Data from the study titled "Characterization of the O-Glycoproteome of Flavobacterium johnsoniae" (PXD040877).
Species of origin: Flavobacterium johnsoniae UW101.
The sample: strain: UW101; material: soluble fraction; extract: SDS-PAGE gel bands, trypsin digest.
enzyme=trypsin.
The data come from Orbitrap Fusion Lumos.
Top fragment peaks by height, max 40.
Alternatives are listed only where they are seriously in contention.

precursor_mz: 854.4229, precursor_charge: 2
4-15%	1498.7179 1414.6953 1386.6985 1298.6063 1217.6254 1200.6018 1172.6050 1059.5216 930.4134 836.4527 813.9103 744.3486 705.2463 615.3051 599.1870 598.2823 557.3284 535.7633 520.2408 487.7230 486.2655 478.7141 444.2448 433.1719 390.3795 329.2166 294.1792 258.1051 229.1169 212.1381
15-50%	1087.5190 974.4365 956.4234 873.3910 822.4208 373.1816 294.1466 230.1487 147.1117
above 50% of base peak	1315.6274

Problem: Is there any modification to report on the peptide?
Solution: Yes - oxidation on M13.

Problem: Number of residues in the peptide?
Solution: Its length is 14 residues.

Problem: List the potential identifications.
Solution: RTDLEEETILDVM[+15.9949]K
Posterior probability: 99%

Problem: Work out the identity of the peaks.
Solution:
ion	m/z
y1	147.1117
y2	294.1466
b3	373.1816
b4	486.2655
b5	615.3051
b6	744.3486
b7	873.3910
b8	974.4365
b8^2+	487.7230
b9	1087.5190
b10	1200.6018
b11	1315.6274
b12	1414.6953
y2-64	230.1487
y3-64	329.2166
y4-64	444.2448
y5-64	557.3284
b5-17	598.2823
b8-18	956.4234
b8-18^2+	478.7141
b11-17	1298.6063
a9	1059.5216
a10	1172.6050
a12	1386.6985
prec-64^2+	822.4208
DL internal	229.1169

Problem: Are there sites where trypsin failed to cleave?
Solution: 1 missed, following R1.

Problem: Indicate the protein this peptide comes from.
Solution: Transcription termination/antitermination protein NusA (nusA, A5FJF8), residues 396 to 409.